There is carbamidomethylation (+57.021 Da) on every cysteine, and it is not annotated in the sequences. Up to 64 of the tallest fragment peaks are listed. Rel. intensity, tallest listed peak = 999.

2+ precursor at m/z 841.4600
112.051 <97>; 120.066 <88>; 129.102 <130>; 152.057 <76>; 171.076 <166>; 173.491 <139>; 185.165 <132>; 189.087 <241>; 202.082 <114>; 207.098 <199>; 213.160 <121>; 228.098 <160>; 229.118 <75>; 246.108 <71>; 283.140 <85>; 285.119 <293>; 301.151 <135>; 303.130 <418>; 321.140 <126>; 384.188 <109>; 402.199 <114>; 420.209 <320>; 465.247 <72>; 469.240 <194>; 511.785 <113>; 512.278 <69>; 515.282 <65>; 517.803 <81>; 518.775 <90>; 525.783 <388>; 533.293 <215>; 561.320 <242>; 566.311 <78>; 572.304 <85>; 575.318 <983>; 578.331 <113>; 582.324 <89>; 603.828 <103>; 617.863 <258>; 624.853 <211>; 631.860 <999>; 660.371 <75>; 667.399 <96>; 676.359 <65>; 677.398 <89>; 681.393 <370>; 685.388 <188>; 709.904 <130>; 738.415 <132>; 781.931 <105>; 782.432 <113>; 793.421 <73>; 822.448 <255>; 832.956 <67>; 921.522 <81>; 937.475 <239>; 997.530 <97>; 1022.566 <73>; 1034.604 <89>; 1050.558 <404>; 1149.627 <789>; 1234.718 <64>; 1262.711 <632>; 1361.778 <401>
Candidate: LDKSQIHDIVLVGGST - firm, 99%
Modifications: none
Calculated monoisotopic mass: 1680.9046 Da
Error: +0.5 ppm
Intensity explained: 74%
Backbone bonds with an ion: 12 of 15
Organism: Homo sapiens
Precursor neutral mass: 1680.905 Da
Residues the ladder does not order: L1-D2, K3-Q5
Peak annotations:
112.051 <97> = ?; 120.066 <88> = y1; 129.102 <130> = ?; 152.057 <76> = ?; 171.076 <166> = ?; 173.491 <139> = ?; 185.165 <132> = int(IV-CO); 189.087 <241> = y2-H2O; 202.082 <114> = int(GGS); 207.098 <199> = y2; 213.160 <121> = int(IV); 228.098 <160> = ?; 229.118 <75> = b2; 246.108 <71> = y3-H2O; 283.140 <85> = ?; 285.119 <293> = ?; 301.151 <135> = int(VGGS); 303.130 <418> = y4-H2O; 321.140 <126> = y4; 384.188 <109> = ?; 402.199 <114> = y5-H2O; 420.209 <320> = y5; 465.247 <72> = int(HDIV); 469.240 <194> = b8 2+; 511.785 <113> = ?; 512.278 <69> = ?; 515.282 <65> = y6-H2O; 517.803 <81> = ?; 518.775 <90> = ?; 525.783 <388> = b9 2+; 533.293 <215> = y6; 561.320 <242> = ?; 566.311 <78> = b10-H2O 2+; 572.304 <85> = b5; 575.318 <983> = b10 2+; 578.331 <113> = ?; 582.324 <89> = ?; 603.828 <103> = ?; 617.863 <258> = ?; 624.853 <211> = ?; 631.860 <999> = b11 2+; 660.371 <75> = ?; 667.399 <96> = ?; 676.359 <65> = ?; 677.398 <89> = ?; 681.393 <370> = b12 2+; 685.388 <188> = b6; 709.904 <130> = b13 2+; 738.415 <132> = b14 2+; 781.931 <105> = b15 2+; 782.432 <113> = b15 2+ isotope; 793.421 <73> = ?; 822.448 <255> = b7; 832.956 <67> = ?; 921.522 <81> = ?; 937.475 <239> = b8; 997.530 <97> = y10; 1022.566 <73> = a9; 1034.604 <89> = ?; 1050.558 <404> = b9; 1149.627 <789> = b10; 1234.718 <64> = a11; 1262.711 <632> = b11; 1361.778 <401> = b12

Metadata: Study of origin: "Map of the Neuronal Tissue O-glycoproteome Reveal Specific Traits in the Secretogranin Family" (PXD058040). The sample material stems from Homo sapiens. The proteins underwent trypsin digestion. Acquired on Orbitrap Fusion with HCD.